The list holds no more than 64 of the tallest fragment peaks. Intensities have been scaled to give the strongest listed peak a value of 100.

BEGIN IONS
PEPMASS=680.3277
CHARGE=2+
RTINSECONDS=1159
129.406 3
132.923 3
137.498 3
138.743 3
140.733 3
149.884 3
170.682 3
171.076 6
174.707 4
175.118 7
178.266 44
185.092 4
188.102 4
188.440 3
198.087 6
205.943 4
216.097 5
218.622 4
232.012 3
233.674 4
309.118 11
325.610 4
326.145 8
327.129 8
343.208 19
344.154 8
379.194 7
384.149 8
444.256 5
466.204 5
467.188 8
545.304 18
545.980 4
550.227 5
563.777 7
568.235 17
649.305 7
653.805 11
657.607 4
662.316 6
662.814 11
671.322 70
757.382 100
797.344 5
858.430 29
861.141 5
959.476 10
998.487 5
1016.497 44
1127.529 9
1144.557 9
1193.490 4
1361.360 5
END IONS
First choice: QSQGTTPDTTPAR
How sure: 99%
Alternatives: -
Elemental formula: C54H90N18O23
Calculated monoisotopic mass: 1358.6426 Da
Precursor error: -1.3 ppm
Bonds covered: 9 of 12
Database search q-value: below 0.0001
Source protein: Ankyrin 2 (ANK2, A0A2I3MZ30)
Precursor neutral mass: 1358.641 Da
Peak labels: 757.38 is y7, 671.32 is parent-H2O(2+), 1016.50 is y10, 858.43 is y8, 343.21 is y3, 545.30 is y5, 959.48 is y9, 1144.56 is y11, 1127.53 is y11-NH3, 327.13 is b3-NH3, 344.15 is b3, 326.15 is b3-H2O, 384.15 is b4-NH3, 175.12 is y1, 379.19 is y7(2+), 563.78 is y11-H2O(2+), 198.09 is b2-H2O, 444.26 is y4, 797.34 is b8-H2O, 216.10 is b2, 998.49 is y10-H2O, 188.10 is a2

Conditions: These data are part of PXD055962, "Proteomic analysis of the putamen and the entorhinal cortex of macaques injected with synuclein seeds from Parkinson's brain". The sample: organism: Papio (baboon). The proteins had been digested by trypsin. MS2 spectra: HCD, acquired on Orbitrap Fusion Lumos.